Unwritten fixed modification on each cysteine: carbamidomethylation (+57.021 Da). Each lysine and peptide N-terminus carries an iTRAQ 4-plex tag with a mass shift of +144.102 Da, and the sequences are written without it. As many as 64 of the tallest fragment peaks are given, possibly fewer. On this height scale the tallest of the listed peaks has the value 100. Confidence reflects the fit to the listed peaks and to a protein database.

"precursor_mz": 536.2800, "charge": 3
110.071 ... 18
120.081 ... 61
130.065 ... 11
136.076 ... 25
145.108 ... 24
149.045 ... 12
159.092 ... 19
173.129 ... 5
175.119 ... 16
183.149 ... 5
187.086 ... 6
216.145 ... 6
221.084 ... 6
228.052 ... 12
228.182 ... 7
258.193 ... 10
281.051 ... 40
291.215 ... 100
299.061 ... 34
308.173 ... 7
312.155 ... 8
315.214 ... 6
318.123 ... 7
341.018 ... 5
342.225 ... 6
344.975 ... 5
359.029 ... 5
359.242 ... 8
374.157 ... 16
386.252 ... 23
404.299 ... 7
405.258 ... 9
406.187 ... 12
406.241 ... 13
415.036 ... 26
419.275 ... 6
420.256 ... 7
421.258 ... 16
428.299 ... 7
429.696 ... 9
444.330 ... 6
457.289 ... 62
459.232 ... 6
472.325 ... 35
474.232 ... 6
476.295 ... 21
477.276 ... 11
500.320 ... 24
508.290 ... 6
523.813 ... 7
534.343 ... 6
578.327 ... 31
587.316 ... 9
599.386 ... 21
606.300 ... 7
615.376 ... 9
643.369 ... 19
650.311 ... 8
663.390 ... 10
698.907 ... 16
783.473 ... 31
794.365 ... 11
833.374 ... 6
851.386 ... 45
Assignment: AVAAWLGGSIMACR
Posterior probability: 99%
Elemental formula: C67[13C]3H115N20[15N]O18S2
Calculated mass: 1605.8241 Da
Error: -3.7 ppm
Matched intensity: 26%
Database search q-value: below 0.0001
Protein: Actin-like 11 (Actl11, Q9D5V1)
Species: Mus musculus
Precursor neutral mass: 1605.818 Da
Order not fixed by the main ion series: G8-S9, I10-M11, A12-C13
Assigned peaks: b4 (457.289) | y8 (851.386) | tag ion (145.108) | b3 (386.252) | imm. W (159.092) | b5 (643.369) | y1 (175.119) | y3 (406.187) | y7 (794.365) | a5 (615.376) | y5 (650.311) | y2-NH3 (318.123) | y8-H2O (833.374) | b1 (216.145) | b2 (315.214)

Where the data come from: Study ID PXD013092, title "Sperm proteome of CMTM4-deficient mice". Taxon: Mus musculus. Sample details: material: sperm; itraq mix: Cmtm4 knockout and wild type. The enzyme used for digestion was trypsin. Instrument of acquisition: Q Exactive.